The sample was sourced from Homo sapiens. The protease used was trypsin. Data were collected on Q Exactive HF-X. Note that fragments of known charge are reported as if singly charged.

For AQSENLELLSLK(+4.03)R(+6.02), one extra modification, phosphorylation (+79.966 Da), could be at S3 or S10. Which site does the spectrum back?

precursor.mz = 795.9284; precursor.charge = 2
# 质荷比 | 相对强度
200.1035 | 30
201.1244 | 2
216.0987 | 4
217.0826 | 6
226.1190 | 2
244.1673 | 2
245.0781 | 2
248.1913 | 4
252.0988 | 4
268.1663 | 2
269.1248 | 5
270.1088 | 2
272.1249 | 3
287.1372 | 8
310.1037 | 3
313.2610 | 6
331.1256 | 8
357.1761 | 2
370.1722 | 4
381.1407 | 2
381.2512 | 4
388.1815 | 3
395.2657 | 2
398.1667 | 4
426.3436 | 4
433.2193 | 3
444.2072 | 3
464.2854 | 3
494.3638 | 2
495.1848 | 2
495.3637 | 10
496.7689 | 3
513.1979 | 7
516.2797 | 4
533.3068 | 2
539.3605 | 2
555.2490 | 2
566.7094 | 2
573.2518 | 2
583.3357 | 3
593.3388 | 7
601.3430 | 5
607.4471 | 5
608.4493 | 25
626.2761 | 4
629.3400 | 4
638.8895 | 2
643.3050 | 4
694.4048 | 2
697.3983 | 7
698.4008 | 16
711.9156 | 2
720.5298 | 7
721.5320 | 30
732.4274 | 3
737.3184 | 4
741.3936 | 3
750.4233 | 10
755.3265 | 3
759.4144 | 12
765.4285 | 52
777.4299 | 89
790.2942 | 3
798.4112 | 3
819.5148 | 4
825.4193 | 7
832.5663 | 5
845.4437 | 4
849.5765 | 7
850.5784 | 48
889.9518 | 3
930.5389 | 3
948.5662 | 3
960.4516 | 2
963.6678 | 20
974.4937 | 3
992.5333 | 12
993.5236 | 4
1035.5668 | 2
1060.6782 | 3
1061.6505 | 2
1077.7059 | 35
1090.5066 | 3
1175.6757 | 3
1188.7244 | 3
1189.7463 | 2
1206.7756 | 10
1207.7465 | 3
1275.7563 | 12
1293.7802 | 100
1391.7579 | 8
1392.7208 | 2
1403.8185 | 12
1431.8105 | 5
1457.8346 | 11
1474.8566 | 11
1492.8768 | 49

b_3 at 287.1372, y_4 at 593.3388 and b_6 at 643.3050 can be matched with the modification on S10, but not with it on S3. It is on S10, making the peptide AQSENLELLS(+79.97)LK(+4.03)R(+6.02).

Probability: 99%
Annotated peaks: 200.1035 b_2, 216.0987 int. QS, 217.0826 int. SE, 269.1248 b_3-H2O, 270.1088 b_3-NH3, 287.1372 b_3, 313.2610 y_2, 331.1256 int. SEN, 357.1761 int. ENL, 398.1667 b_4-H2O, 426.3436 y_3, 444.2072 int. SENL, 495.3637 y_4-H3PO4, 513.1979 b_5-NH3, 539.3605 y_9-H3PO4(2+), 593.3388 y_4, 608.4493 y_5-H3PO4, 626.2761 b_6-NH3, 643.3050 b_6, 721.5320 y_6-H3PO4, 755.3265 b_7-NH3, 819.5148 y_6, 850.5784 y_7-H3PO4, 930.5389 y_7-H2O, 948.5662 y_7, 963.6678 y_8-H3PO4, 1061.6505 y_8, 1077.7059 y_9-H3PO4, 1175.6757 y_9, 1293.7802 y_11-H3PO4, 1391.7579 y_11, 1392.7208 b_12-H2O